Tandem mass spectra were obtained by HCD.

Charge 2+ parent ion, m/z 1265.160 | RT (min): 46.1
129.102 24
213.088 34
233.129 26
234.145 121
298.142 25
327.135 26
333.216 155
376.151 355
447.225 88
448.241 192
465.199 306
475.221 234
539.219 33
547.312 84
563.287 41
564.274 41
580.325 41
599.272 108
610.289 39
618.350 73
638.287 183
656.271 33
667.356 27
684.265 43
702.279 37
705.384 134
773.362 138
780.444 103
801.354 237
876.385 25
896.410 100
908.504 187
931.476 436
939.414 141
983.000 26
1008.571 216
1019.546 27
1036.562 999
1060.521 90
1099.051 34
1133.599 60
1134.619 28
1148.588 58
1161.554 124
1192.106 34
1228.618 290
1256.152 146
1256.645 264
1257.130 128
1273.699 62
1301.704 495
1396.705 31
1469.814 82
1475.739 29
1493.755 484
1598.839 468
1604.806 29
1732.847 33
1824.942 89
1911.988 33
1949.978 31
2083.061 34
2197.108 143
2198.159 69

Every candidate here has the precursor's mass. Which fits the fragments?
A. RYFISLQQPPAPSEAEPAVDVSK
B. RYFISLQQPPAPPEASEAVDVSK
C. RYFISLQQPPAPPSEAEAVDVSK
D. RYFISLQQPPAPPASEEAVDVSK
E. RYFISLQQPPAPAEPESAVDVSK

E, which is RYFISLQQPPAPAEPESAVDVSK.

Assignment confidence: firm
Annotation:
1036.56: b8
1301.70: b11
1493.76: y15
1598.84: b14
931.48: y9
1228.62: y12
1256.65: parent-17^2
1008.57: a8
448.24: y4
908.50: b7
333.22: y3
1256.15: parent-18^2
2197.11: b20
705.38: y7
234.15: y2
599.27: internal-PESAVD
780.44: b6
1060.52: y10
1824.94: b16
547.31: y5
1469.81: b13
618.35: y6
1133.60: b9
1148.59: b21^2
580.33: b4
563.29: internal-PPAPAE
1192.11: b22^2
1099.05: b20^2
1732.85: y17-17
1911.99: b17
1396.71: y14
1949.98: y19
1475.74: y15-18
1604.81: y16-17
1019.55: b8-17
667.36: b5
983.00: b18-18^2
298.14: internal-PAE
129.10: y1-18